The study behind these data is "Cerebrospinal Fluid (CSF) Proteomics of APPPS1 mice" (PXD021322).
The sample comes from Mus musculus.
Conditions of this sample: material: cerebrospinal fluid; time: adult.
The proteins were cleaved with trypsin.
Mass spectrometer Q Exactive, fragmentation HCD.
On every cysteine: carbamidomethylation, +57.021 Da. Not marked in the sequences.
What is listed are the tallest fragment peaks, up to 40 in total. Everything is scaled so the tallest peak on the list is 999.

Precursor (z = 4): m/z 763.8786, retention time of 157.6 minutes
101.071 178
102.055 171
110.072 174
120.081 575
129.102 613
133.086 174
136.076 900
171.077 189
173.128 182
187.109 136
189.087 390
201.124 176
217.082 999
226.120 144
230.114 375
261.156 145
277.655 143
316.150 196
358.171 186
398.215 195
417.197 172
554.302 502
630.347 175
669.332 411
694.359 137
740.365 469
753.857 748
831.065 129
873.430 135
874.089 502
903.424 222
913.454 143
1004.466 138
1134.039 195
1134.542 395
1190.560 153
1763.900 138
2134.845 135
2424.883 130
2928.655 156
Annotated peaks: 261.156 [y2+]; 398.215 [y3+]; 554.302 [y5+]; 277.655 [y5++]; 669.332 [y6+]; 740.365 [y7+]; 903.424 [y8+]; 1004.466 [y9+]; 1134.039 [y21++]; 217.082 [b2+]; 316.150 [b3+]; 417.197 [b4+]; 873.430 [b8+]; 129.102 [y1-H2O+]; 189.087 [a2+]; 173.128 [internal VT-CO]; 201.124 [internal VT]; 230.114 [internal TQ]; 358.171 [internal TQQ]; 101.071 [Q immonium]; 110.072 [H immonium]; 120.081 [F immonium]; 136.076 [Y immonium]; 1134.542 [y21++ M+1]
Peptide: TDVTQQLSTLFQDKLGDASTYADGVHNK, probability 90%
PTMs: none
Protein's organism: Mus musculus